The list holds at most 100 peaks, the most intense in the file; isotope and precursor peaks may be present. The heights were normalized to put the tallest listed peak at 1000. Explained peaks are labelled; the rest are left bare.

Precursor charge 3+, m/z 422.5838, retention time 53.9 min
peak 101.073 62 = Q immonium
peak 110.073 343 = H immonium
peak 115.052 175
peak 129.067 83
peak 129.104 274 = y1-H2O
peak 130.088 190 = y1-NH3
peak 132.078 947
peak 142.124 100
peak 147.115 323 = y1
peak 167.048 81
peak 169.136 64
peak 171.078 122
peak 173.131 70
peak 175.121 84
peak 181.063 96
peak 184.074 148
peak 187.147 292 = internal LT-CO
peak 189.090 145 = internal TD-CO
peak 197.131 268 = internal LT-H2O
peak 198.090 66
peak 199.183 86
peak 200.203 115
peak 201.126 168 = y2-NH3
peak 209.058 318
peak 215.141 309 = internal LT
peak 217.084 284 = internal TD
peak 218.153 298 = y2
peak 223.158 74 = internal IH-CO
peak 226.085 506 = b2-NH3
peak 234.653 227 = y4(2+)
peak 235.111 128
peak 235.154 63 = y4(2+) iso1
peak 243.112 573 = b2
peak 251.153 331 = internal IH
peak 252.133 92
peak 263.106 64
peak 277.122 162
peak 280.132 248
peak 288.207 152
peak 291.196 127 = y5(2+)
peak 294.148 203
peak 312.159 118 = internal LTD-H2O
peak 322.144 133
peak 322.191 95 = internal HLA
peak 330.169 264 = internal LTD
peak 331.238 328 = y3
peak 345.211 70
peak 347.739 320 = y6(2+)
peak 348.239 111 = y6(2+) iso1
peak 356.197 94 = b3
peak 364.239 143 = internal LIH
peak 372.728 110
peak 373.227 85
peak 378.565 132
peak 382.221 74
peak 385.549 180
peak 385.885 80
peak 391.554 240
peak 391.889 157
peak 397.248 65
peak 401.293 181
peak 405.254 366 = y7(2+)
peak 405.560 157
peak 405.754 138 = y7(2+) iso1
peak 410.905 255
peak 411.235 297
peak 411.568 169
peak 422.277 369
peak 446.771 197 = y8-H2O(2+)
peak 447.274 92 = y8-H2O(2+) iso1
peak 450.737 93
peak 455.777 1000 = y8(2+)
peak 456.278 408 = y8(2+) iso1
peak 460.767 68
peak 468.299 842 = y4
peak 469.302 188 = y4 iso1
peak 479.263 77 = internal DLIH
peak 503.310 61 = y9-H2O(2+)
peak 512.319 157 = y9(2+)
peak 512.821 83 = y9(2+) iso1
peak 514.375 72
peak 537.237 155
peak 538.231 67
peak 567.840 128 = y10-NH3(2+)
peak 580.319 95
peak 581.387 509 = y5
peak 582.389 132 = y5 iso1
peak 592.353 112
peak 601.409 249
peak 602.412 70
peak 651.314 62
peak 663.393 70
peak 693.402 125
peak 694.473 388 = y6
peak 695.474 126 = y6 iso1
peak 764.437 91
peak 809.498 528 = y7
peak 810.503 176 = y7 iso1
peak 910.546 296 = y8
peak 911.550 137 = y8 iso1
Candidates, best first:
  NQLTDLIHLAK, 99%
Modified residues: none; Elemental formula: C56H96N16O17; Monoisotopic mass: 1264.7139 Da; Intensity explained: 62%; Backbone bonds with an ion: 9 of 10

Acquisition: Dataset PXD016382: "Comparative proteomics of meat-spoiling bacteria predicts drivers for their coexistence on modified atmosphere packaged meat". The sample: material: bacterial cells; medium: meat simulation medium; time: exponential growth phase. Enzyme: trypsin. Note that the data were acquired on Q Exactive HF-X with HCD fragmentation.